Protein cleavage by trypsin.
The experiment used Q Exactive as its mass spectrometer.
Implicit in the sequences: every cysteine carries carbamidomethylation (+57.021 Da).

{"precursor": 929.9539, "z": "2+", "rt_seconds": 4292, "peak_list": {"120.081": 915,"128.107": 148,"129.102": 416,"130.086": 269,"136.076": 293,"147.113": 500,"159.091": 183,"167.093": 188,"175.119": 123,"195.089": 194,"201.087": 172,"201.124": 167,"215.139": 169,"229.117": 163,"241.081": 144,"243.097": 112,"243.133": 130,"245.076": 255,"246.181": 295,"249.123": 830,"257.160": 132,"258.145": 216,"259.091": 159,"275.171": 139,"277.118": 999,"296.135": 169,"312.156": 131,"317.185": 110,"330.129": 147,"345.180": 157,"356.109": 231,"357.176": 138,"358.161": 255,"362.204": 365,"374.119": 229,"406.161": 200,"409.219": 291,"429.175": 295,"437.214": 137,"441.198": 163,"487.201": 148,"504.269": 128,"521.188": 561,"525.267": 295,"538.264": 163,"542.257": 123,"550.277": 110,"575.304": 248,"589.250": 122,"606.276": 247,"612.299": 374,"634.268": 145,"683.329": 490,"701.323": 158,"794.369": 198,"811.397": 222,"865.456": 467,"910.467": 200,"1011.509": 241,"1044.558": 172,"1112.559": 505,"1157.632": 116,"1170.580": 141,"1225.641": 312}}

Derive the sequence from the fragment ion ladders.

The precursor sits at m/z 929.9539 with charge 2+, so the neutral mass is 1857.893 Da.

In the y series, reading runs from the C-terminus and begins at water plus a proton (19.018):
y1 147.113: +128.095 = K
y2 275.171: +128.058 = Q
y3 362.204: +87.033 = S
y4 525.267: +163.063 = Y
y5 612.299: +87.032 = S
y6 683.329: +71.030 = A
y7 811.397: +128.068 = Q
y8 910.467: +99.070 = V
y9 1011.509: +101.042 = T
y10 1112.559: +101.050 = T
y11 1225.641: +113.082 = L/I
Gap from the last y ion to MH+: 633.26 = a gap, not read here

b ladder as read from the N-terminus, with a proton (1.007) as the base:
b2 277.118: +276.111 = a gap that fits E + F (order open)
b3 406.161: +129.043 = E
b4 521.188: +115.027 = D
b5 634.268: +113.080 = L/I

That gives <276.111>EDLLTTVQASYSQK; these steps do not settle the rest. Each L may be isoleucine.

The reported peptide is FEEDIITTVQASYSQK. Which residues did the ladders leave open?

- FE: calculated 276.111, observed 276.111
The whole peptide comes to 1857.900 Da, against 1857.893 measured.

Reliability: almost certain, 99%
Assignments: 120.081 Imm-F, 129.102 y1-H2O, 130.086 y1-NH3, 136.076 Imm-Y, 147.113 y1, 201.124 int(TV), 215.139 int(IT), 229.117 int(DI), 241.081 int(EE-H2O), 245.076 int(ED), 249.123 a2, 257.160 y2-H2O, 258.145 y2-NH3, 259.091 int(EE), 275.171 y2, 277.118 b2, 345.180 y3-NH3, 356.109 int(EED-H2O), 358.161 int(EDI), 362.204 y3, 374.119 int(EED), 406.161 b3, 487.201 int(EEDI), 521.188 b4, 525.267 y4, 606.276 a5, 612.299 y5, 634.268 b5, 683.329 y6, 794.369 y7-NH3, 811.397 y7, 910.467 y8, 1011.509 y9, 1112.559 y10, 1225.641 y11